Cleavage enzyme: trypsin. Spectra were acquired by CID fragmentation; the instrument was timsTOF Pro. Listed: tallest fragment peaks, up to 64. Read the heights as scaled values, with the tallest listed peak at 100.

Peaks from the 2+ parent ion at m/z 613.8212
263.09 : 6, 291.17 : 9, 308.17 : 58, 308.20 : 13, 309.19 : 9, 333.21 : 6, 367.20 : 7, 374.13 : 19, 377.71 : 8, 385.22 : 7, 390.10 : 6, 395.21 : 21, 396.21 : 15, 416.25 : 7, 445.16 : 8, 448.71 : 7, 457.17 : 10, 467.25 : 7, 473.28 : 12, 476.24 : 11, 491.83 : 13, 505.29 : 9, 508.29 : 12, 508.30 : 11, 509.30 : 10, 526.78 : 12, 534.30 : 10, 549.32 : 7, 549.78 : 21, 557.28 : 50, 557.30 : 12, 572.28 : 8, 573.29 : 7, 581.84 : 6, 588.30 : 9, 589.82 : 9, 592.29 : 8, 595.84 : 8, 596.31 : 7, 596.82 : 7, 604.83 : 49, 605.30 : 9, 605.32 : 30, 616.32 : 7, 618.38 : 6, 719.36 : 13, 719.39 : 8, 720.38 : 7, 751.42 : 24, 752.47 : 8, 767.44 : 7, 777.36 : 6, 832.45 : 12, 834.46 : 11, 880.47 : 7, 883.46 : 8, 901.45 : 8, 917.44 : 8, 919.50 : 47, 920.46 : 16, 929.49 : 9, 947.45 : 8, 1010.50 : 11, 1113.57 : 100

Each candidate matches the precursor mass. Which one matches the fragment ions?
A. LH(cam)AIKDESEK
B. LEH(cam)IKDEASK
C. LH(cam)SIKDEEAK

Option C, LH(cam)SIKDEEAK. Matching the b and y ions to the spectrum gives 4 for A, 2 for B and 8 for C.

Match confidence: 90%
Assignments: 476.24 (y4); 719.36 (y6 +KD); 832.45 (y7 +I); 919.50 (y8 +S); 1113.57 (y9 +H(cam)); 557.28 (y9++); 308.17 (b2 +LH(cam)); 395.21 (b3 +S); 508.29 (b4 +I); 751.42 (b6 +KD); 880.47 (b7 +E); 618.38 (b5-H2O); 367.20 (b6-H2O++); 604.83 (prec-H2O++); 605.30 (prec-NH3++); 374.13 (int(DEE)); 445.16 (int(DEEA))